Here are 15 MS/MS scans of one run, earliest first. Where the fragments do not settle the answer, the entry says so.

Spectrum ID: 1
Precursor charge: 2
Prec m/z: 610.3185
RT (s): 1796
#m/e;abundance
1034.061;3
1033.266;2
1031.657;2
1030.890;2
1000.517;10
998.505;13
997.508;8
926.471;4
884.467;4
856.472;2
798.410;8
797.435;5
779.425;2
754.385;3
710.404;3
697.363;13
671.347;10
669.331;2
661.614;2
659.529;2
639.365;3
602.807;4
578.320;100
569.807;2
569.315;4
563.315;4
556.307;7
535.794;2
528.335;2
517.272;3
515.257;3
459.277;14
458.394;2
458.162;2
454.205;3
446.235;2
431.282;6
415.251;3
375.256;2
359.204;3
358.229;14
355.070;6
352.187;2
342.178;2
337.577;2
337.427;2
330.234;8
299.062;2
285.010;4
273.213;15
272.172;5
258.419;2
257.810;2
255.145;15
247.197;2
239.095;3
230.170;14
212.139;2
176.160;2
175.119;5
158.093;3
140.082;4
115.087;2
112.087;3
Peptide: [+229.1629]-QTPM[+15.9949]ASSPR 90%; or [+229.1629]-QTP[+15.9949]MASSPR 5%
What each peak is, assuming the first:
- 578.320: p-CH4SO++
- 255.145: y2-NH3
- 230.170: whole tag
- 358.229: b1
- 459.277: b2
- 697.363: y7-CH4SO
- 798.410: y8-CH4SO
- 330.234: a1
- 431.282: a2
- 175.119: y1
- 272.172: y2
- 797.435: b6-CH4SO
- 884.467: b7-CH4SO
- 710.404: b5-CH4SO
- 639.365: b4-CH4SO
- 112.087: R-NH3 immonium
- 359.204: y3
- 517.272: y5
- 158.093: y1-NH3
- 342.178: y3-NH3
- 446.235: y4
- 528.335: a3

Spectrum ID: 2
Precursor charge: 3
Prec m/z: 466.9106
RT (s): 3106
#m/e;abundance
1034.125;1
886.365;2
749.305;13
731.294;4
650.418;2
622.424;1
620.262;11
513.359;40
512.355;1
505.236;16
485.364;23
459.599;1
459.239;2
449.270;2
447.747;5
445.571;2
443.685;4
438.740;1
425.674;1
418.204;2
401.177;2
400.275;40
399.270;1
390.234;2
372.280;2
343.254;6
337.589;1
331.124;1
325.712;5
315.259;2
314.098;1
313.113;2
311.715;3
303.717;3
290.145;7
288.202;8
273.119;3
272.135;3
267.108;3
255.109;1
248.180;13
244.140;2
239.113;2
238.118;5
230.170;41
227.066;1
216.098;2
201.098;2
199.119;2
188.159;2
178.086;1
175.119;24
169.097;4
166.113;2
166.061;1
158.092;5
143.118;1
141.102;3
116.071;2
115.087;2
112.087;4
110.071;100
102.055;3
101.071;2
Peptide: [+229.1629]-LGIHEDSQN[+0.9840]R 99%
What each peak is:
- 110.071: H immonium
- 230.170: whole tag
- 513.359: b3
- 400.275: b2
- 175.119: y1
- 485.364: a3
- 505.236: y4
- 749.305: y6
- 620.262: y5
- 290.145: y2
- 343.254: b1
- 325.712: b4++
- 447.747: b6++
- 158.092: y1-NH3
- 443.685: y7++
- 112.087: R-NH3 immonium
- 731.294: y6-H2O
- 272.135: y2-H2O
- 267.108: int. HE
- 102.055: E immonium
- 273.119: y2-NH3
- 315.259: a1
- 390.234: b5++
- 650.418: b4
- 886.365: y7
- 239.113: int. HE-CO
- 372.280: a2
- 101.071: Q immonium
- 401.177: y3-NH3
- 216.098: int. SQ
- 313.113: int. DSQ-H2O
- 418.204: y3
- 622.424: a4
- 331.124: int. DSQ
- 438.740: b6-H2O++

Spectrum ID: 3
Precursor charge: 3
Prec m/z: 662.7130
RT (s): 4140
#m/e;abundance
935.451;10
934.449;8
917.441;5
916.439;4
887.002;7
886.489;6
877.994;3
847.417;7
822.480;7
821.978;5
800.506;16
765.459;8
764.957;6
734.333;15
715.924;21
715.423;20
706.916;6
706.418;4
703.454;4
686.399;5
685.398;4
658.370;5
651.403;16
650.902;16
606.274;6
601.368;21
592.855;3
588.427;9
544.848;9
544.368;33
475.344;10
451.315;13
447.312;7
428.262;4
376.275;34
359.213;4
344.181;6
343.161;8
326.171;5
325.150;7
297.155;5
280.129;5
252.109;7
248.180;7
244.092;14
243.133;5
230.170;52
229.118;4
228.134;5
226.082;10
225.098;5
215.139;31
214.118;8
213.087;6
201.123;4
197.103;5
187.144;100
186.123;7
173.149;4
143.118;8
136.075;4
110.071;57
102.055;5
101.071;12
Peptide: TLENVEVNGEK[+229.1629]PAK[+229.1629] 99%
What each peak is:
- 187.144: a2
- 230.170: whole tag
- 376.275: y1
- 544.368: y3
- 215.139: b2
- 715.924: y9++ isotope
- 601.368: y7++
- 715.423: y9++
- 651.403: y8++ isotope
- 650.902: y8++
- 244.092: int. EN
- 451.315: y4++
- 226.082: int. EN-H2O
- 343.161: int. ENV
- 765.459: y10++ isotope
- 214.118: int. NV
- 822.480: y11++ isotope
- 447.312: y2
- 186.123: int. NV-CO
- 325.150: int. ENV-H2O
- 706.916: y9-NH3++
- 764.957: y10++
- 344.181: b3
- 102.055: E immonium
- 326.171: b3-H2O
- 821.978: y11++
- 243.133: int. LE
- 658.370: int. NGEK[+229.1629]
- 229.118: int. VE
- 201.123: int. VE-CO
- 706.418: y9-H2O++
- 592.855: y7-NH3++
- 877.994: y12-NH3++

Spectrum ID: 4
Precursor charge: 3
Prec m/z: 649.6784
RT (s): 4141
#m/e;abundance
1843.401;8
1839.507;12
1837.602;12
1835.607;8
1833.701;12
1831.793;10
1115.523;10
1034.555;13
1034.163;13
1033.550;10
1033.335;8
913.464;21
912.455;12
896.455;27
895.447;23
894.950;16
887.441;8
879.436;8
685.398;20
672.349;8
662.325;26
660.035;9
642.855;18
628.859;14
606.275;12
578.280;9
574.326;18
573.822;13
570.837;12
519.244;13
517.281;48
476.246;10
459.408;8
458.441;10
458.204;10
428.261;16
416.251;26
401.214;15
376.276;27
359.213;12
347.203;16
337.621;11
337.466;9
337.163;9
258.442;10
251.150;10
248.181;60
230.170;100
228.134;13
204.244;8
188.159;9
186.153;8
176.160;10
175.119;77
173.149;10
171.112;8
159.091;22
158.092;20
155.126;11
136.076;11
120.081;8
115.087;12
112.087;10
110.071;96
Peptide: [+229.1629]-EK[+229.1629]DSDLHWETAR picked at isotope +2 99%
What each peak is:
- 230.170: whole tag
- 110.071: H immonium
- 175.119: y1
- 517.281: b5++
- 896.455: y7-NH3 isotope
- 416.251: b3++
- 662.325: y5
- 895.447: y7-NH3
- 159.091: W immonium
- 158.092: y1-NH3
- 574.326: b6++ isotope
- 347.203: y3
- 1034.555: b5 isotope
- 573.822: b6++
- 606.275: y10-H2O++
- 359.213: b1
- 476.246: y4
- 112.087: R-NH3 immonium
- 1033.550: b5

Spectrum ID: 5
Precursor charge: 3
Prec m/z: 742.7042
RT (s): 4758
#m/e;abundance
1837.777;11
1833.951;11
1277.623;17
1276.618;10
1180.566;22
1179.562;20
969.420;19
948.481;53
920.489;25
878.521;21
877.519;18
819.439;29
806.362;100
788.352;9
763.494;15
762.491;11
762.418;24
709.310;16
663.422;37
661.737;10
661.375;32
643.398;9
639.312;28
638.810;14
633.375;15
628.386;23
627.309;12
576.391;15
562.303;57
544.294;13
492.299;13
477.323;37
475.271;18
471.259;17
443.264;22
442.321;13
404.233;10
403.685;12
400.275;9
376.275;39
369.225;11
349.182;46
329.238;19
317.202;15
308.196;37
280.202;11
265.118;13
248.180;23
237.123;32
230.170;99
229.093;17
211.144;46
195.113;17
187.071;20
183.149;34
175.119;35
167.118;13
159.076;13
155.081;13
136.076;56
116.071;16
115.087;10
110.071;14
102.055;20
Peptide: [+229.1629]-SSASVTGEPPLYPTGSDSSR picked at isotope +2 99%
What each peak is:
- 806.362: y8
- 230.170: whole tag
- 562.303: b4
- 136.076: Y immonium
- 948.481: b8
- 349.182: y3
- 308.196: int. PPL
- 175.119: y1
- 661.375: b5
- 819.439: b7
- 639.312: y12++ isotope
- 920.489: a8
- 762.418: b6
- 1180.566: y11 isotope
- 102.055: E immonium
- 1179.562: y11
- 969.420: y9
- 475.271: b3
- 1277.623: y12 isotope
- 471.259: int. PPLY
- 709.310: y7
- 317.202: b1
- 633.375: a5
- 638.810: y12++
- 544.294: b4-H2O
- 403.685: y8++
- 1276.618: y12
- 404.233: b2
- 788.352: y8-H2O

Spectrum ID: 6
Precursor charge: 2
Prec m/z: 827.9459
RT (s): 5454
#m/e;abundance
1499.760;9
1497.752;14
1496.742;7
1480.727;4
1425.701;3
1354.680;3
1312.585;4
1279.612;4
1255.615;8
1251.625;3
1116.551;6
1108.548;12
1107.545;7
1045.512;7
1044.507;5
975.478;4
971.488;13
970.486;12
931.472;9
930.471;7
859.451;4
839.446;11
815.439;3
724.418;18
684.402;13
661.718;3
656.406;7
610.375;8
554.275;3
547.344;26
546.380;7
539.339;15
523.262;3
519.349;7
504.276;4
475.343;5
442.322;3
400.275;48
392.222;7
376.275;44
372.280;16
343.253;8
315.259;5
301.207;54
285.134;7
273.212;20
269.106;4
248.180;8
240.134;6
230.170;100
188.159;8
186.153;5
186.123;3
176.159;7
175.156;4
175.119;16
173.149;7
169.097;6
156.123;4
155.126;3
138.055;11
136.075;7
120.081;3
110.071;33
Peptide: [+229.1629]-AVFHMDNAYK[+229.1629] picked at isotope +1 99%
What each peak is:
- 230.170: whole tag
- 301.207: b1
- 400.275: b2
- 376.275: y1
- 110.071: H immonium
- 547.344: b3
- 273.212: a1
- 724.418: y4
- 372.280: a2
- 539.339: y2
- 684.402: b4
- 971.488: y6 isotope
- 1108.548: y7 isotope
- 970.486: y6
- 839.446: y5
- 931.472: b6 isotope
- 610.375: y3
- 930.471: b6
- 656.406: a4
- 519.349: a3
- 1107.545: y7
- 285.134: int. FH
- 1045.512: b7 isotope
- 136.075: Y immonium
- 1044.507: b7
- 269.106: int. HM
- 120.081: F immonium
- 815.439: b5
- 554.275: y7++

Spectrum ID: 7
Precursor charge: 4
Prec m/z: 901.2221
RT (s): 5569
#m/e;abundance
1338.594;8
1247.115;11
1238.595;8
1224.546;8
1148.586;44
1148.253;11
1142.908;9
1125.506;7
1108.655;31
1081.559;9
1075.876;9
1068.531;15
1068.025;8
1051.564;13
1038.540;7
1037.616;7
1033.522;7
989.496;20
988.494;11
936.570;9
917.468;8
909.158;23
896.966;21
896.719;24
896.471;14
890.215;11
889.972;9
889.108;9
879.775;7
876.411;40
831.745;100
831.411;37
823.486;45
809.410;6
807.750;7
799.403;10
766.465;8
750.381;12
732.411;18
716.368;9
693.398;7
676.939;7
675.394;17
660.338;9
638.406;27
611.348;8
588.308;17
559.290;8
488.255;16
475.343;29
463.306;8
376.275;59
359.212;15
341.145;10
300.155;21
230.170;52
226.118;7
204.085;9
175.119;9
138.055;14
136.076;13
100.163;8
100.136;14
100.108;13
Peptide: [+229.1629]-EEATSELPGAERPGRPASSPQ[+0.9840]DATIGQYVK[+229.1629] picked at isotope +1 45%; or [+229.1629]-EEATSELPGAERPGRPASSPQDATIGQYVK[+229.1629] picked at isotope +2 45%
What each peak is, assuming the first:
- 831.745: b22+++
- 376.275: y1
- 230.170: whole tag
- 823.486: y5
- 876.411: b6
- 1108.655: y8
- 475.343: y2
- 638.406: y3
- 896.719: p-NH3++++
- 909.158: y24+++
- 896.966: p-NH3++++ isotope
- 989.496: b7
- 488.255: b2
- 1068.531: b8-H2O
- 359.212: b1
- 896.471: y15++
- 136.076: Y immonium
- 1051.564: y18++
- 750.381: b12++
- 1247.115: b22++
- 988.494: b27+++
- 889.108: b24+++
- 1075.876: b29+++
- 936.570: y6
- 660.338: b4
- 1081.559: y29+++
- 559.290: b3
- 1068.025: b19-NH3++
- 766.465: y4
- 1238.595: b22-NH3++
- 1037.616: y7
- 1038.540: y28+++
- 226.118: int. PGA

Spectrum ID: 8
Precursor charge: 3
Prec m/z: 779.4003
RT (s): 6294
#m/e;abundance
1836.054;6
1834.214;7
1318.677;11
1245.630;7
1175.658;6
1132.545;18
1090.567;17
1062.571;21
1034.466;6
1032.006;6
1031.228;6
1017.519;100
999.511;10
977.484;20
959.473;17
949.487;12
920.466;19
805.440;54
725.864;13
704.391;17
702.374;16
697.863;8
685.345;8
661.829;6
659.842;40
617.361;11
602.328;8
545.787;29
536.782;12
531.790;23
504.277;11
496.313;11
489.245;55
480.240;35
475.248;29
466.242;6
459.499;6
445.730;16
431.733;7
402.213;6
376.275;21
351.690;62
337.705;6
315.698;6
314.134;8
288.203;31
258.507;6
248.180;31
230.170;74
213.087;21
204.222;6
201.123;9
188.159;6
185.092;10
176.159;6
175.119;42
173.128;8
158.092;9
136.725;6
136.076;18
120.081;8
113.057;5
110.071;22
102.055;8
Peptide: [+229.1629]-RGSGDTSSLIDPDTSLSELR picked at isotope +1 99%
What each peak is:
- 1017.519: y9
- 230.170: whole tag
- 351.690: b5++
- 489.245: b8++
- 805.440: y7
- 175.119: y1
- 659.842: b11++
- 480.240: b8-H2O++
- 288.203: y2
- 545.787: b9++
- 213.087: int. DP
- 1062.571: a9
- 977.484: b8
- 920.466: y8
- 1132.545: y10
- 959.473: b8-H2O
- 1090.567: b9
- 704.391: y6
- 702.374: b5
- 445.730: b7++
- 536.782: b9-H2O++
- 949.487: a8
- 504.277: y4
- 1318.677: b11
- 617.361: y5
- 185.092: int. DP-CO
- 999.511: y9-H2O
- 158.092: y1-NH3
- 201.123: int. SL
- 173.128: int. SL-CO
- 602.328: b10++
- 314.134: int. PDT
- 102.055: E immonium
- 685.345: b5-NH3
- 1245.630: y11
- 402.213: b6++

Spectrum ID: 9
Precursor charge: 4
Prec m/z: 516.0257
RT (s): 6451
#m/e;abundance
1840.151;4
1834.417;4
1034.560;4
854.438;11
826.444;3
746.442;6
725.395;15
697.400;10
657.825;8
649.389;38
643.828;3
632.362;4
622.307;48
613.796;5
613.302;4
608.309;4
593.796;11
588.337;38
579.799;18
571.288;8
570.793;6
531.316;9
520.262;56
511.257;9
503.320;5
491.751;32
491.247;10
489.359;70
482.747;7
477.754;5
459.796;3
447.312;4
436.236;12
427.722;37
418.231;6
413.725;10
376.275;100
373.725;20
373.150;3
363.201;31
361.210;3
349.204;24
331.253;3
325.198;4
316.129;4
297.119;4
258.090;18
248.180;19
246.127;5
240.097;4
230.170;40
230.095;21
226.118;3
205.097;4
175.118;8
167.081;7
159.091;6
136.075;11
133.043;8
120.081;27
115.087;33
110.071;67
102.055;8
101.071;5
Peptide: [+229.1629]-MGLGHEQGFGAPC[+57.0215]LK[+229.1629] picked at isotope +1 99%
What each peak is:
- 376.275: y1
- 489.359: y2
- 110.071: H immonium
- 520.262: b8++
- 622.307: b10++
- 230.170: whole tag
- 649.389: y3
- 588.337: b4
- 427.722: b6++
- 491.751: b7++
- 363.201: b5++
- 120.081: F immonium
- 230.095: int. PC[+57.0215]-CO
- 373.725: y4++
- 258.090: int. PC[+57.0215]
- 725.395: b5
- 854.438: b6
- 593.796: b9++
- 697.400: a5
- 511.257: b8-H2O++
- 531.316: b3
- 133.043: C(cam) immonium
- 657.825: b11++
- 102.055: E immonium
- 482.747: b7-H2O++
- 746.442: y4
- 418.231: b2
- 101.071: Q immonium
- 613.796: b10-NH3++
- 503.320: a3
- 205.097: int. GF
- 632.362: y3-NH3
- 325.198: y3++
- 613.302: b10-H2O++
- 226.118: int. GAP
- 826.444: a6
- 361.210: b1

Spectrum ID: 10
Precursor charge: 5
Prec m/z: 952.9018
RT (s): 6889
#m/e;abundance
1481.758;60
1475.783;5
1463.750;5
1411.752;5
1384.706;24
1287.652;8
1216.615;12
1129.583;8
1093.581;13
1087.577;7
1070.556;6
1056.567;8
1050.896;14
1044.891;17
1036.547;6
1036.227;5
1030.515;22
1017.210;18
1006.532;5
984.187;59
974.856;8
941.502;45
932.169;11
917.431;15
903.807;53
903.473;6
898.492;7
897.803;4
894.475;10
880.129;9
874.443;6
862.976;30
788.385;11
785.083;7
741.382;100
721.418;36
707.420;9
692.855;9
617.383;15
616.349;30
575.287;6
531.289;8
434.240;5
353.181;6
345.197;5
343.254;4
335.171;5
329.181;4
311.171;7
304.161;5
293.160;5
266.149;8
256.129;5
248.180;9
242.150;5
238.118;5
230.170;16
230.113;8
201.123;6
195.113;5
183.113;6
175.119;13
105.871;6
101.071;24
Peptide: [+229.1629]-DTELGEK[+229.1629]PLPADASEQGRPSTAIQVTQPPASVLEQEQVER picked at isotope +1 98%
What each peak is:
- 741.382: y13++
- 1481.758: y13
- 984.187: b24+++
- 903.807: b22+++
- 941.502: b23+++
- 721.418: b9++
- 616.349: b7++
- 862.976: b12++
- 1384.706: y12
- 101.071: Q immonium
- 1030.515: y8
- 1017.210: b25+++
- 230.170: whole tag
- 917.431: y7
- 1050.896: b26+++
- 175.119: y1
- 1093.581: b27+++
- 1216.615: y10
- 788.385: y6
- 692.855: y12++
- 880.129: b21+++
- 230.113: int. TQ
- 266.149: y4++
- 1287.652: y11
- 1129.583: y9
- 531.289: y4
- 785.083: b18+++
- 898.492: b13++
- 311.171: int. QVT-H2O
- 874.443: b6
- 1070.556: b16++
- 353.181: int. PPAS
- 575.287: b3
- 183.113: int. VT-H2O
- 201.123: int. VT
- 304.161: y2
- 256.129: int. PAS
- 195.113: int. PP
- 345.197: b1
- 1475.783: b24++
- 1006.532: b15++
- 1463.750: y13-H2O
- 238.118: int. PAS-H2O
- 242.150: int. IQ
- 1411.752: b23++
- 329.181: int. QVT

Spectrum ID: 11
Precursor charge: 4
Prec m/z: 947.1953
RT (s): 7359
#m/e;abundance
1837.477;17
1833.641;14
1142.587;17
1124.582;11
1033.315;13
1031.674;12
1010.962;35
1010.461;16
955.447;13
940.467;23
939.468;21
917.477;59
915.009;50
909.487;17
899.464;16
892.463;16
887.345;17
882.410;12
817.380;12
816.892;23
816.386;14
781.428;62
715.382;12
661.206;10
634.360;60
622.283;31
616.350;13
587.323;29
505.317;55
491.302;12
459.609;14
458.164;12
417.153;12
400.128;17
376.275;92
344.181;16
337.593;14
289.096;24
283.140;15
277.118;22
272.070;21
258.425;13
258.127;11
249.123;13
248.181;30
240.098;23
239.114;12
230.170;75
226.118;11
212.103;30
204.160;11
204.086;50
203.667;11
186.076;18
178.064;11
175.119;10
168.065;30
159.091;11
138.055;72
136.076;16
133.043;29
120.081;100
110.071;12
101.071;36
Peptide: [+229.1629]-ELDQTTPQYM[+15.9949]ENMEQVFEQC[+57.0215]QQFEEK[+229.1629] picked at isotope +2 40%; or [+229.1629]-ELDQTTPQYMENM[+15.9949]EQVFEQC[+57.0215]QQFEEK[+229.1629] picked at isotope +2 40%; or anything else 20%
What each peak is, assuming the first:
- 120.081: F immonium
- 376.275: y1
- 230.170: whole tag
- 781.428: y4
- 634.360: y3
- 917.477: b6
- 505.317: y2
- 101.071: Q immonium
- 133.043: C(cam) immonium
- 587.323: b3
- 909.487: y5
- 1142.587: b8
- 136.076: Y immonium
- 899.464: b6-H2O
- 892.463: y5-NH3
- 616.350: y3-H2O
- 417.153: int. QC[+57.0215]Q
- 715.382: b4
- 1124.582: b8-H2O

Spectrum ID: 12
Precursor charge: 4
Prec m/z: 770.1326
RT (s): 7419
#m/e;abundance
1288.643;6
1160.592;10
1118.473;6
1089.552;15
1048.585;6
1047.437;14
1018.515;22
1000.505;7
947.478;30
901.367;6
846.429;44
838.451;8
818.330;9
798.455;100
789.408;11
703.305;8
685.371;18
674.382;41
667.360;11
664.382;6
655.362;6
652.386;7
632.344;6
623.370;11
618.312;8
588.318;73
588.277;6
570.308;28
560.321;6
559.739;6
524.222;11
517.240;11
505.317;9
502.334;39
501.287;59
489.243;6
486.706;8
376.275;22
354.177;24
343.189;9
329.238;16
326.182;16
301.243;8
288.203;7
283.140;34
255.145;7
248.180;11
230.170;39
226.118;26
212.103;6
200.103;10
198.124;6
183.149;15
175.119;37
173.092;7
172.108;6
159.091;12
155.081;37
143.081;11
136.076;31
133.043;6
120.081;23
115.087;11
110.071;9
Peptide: [+229.1629]-VGDSPIPGAGAYADDTAGAAAATGDGDTLLR picked at isotope +2 99%
What each peak is:
- 798.455: b6
- 588.318: b4
- 501.287: b3
- 846.429: y8
- 674.382: y6
- 230.170: whole tag
- 502.334: y4
- 155.081: int. PG
- 175.119: y1
- 283.140: int. PGAG
- 136.076: Y immonium
- 947.478: y9
- 570.308: b4-H2O
- 226.118: int. PGA
- 354.177: int. PGAGA
- 1018.515: y10
- 685.371: b5
- 329.238: b1
- 1089.552: y11
- 667.360: b5-H2O
- 115.087: int. AA-CO
- 143.081: int. AA
- 517.240: int. PGAGAY
- 789.408: y7
- 200.103: int. AGA
- 1160.592: y12
- 301.243: a1
- 288.203: y2
- 1000.505: y10-H2O
- 173.092: int. TA
- 1288.643: y14
- 560.321: a4

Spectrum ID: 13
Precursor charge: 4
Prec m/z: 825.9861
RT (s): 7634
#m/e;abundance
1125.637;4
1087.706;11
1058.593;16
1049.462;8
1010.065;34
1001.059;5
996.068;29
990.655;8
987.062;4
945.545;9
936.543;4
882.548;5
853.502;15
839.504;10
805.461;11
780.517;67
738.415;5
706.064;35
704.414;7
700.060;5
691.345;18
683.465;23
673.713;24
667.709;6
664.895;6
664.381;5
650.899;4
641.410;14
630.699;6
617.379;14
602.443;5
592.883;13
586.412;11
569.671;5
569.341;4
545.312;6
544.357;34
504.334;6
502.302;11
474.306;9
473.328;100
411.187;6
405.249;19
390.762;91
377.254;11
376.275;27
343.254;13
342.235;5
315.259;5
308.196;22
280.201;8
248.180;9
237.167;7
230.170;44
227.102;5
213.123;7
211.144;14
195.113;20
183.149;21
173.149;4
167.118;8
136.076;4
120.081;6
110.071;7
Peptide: [+229.1629]-SGTTDK[+229.1629]PRPPPLPSEPPPPLPPLPK[+229.1629] picked at isotope +1 99%
What each peak is:
- 473.328: y2
- 390.762: y5++
- 780.517: y5
- 230.170: whole tag
- 706.064: b16+++
- 544.357: y8++
- 1010.065: b15++
- 376.275: y1
- 673.713: b15+++
- 683.465: y4
- 308.196: int. PPL
- 183.149: int. PL-CO
- 195.113: int. PP
- 405.249: int. PPPL
- 691.345: b5
- 1058.593: b16++
- 853.502: b12++
- 211.144: int. PL
- 641.410: y10++
- 592.883: y9++
- 586.412: y3
- 502.302: int. PPPLP
- 1087.706: y8
- 945.545: b14++
- 167.118: int. PP-CO
- 990.655: y7
- 237.167: y2++
- 411.187: int. PSEP
- 630.699: b14+++
- 569.671: b12+++ isotope
- 1001.059: b15-H2O++
- 738.415: b17+++
- 227.102: int. EP
- 342.235: y4++
- 569.341: b12+++
- 936.543: b14-H2O++

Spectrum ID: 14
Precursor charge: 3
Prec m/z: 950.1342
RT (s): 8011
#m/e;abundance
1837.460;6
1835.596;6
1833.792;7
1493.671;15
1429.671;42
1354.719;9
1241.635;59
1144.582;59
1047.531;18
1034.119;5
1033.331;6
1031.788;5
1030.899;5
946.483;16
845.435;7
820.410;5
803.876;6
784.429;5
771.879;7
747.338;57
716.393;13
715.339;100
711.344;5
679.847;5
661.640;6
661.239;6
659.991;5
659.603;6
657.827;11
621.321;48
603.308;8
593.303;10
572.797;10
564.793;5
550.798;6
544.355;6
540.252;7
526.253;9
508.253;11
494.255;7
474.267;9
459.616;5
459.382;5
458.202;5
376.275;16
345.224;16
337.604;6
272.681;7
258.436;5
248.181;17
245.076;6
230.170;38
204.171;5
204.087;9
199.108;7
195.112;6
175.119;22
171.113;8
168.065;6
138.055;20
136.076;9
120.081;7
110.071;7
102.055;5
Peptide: [+229.1629]-RWM[+15.9949]EAC[+57.0215]LGEDLPPTTELEEGLR picked at isotope +1 95%; or [+229.1629]-RW[+15.9949]MEAC[+57.0215]LGEDLPPTTELEEGLR picked at isotope +1 5%
What each peak is, assuming the first:
- 1144.582: y10
- 1241.635: y11
- 747.338: b10++
- 621.321: y11++
- 1429.671: b10-CH4SO
- 230.170: whole tag
- 175.119: y1
- 1047.531: y9
- 345.224: y3
- 946.483: y8
- 1493.671: b10
- 716.393: y6
- 572.797: y10++
- 526.253: int. PPTTE
- 474.267: y4
- 1354.719: y12
- 171.113: int. LG
- 603.308: y5
- 845.435: y7
- 540.252: b6++
- 199.108: int. PT
- 544.355: a2
- 195.112: int. PP
- 245.076: int. ED
- 803.876: b11++
- 784.429: b4-CH4SO
- 102.055: E immonium

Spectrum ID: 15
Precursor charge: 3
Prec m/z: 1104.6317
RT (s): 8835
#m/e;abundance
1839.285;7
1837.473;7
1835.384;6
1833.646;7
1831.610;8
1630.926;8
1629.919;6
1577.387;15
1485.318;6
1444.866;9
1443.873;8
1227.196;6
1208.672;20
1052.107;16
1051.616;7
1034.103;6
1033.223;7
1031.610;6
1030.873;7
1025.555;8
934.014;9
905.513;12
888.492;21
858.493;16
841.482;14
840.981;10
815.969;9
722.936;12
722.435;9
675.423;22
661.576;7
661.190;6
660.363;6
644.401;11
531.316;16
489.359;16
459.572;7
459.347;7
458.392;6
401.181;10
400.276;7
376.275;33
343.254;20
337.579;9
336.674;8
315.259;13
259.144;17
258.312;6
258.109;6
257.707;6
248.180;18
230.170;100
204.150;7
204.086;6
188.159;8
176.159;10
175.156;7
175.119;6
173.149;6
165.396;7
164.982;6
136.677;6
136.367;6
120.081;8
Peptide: [+229.1629]-SK[+229.1629]DDQVTVIGAGVTLHEALAAAESLK[+229.1629] picked at isotope +1 55%; or [+229.1629]-IHLISMQSTIPYALRIQLK[+229.1629]DWNGR 10%; or anything else 35%
What each peak is, assuming the first:
- 230.170: whole tag
- 376.275: y1
- 489.359: y2
- 841.482: y14++
- 905.513: y16++
- 722.936: b9++
- 934.014: y17++
- 1444.866: b9
- 1630.926: b12 isotope
- 1629.919: b12
- 1031.610: y8

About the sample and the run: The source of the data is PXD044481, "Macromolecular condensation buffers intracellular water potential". The sample under study is from Mus musculus. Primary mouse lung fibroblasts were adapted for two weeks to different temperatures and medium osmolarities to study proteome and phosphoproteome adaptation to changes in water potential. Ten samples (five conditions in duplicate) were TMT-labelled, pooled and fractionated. Experimental condition: material: primary lung fibroblasts; tmt channels: control, hypoosmotic, hyperosmotic, low temperature, high temperature (duplicates) mixed in one run. Proteins were cut into peptides with trypsin. Note that the data were acquired on Q Exactive with HCD fragmentation.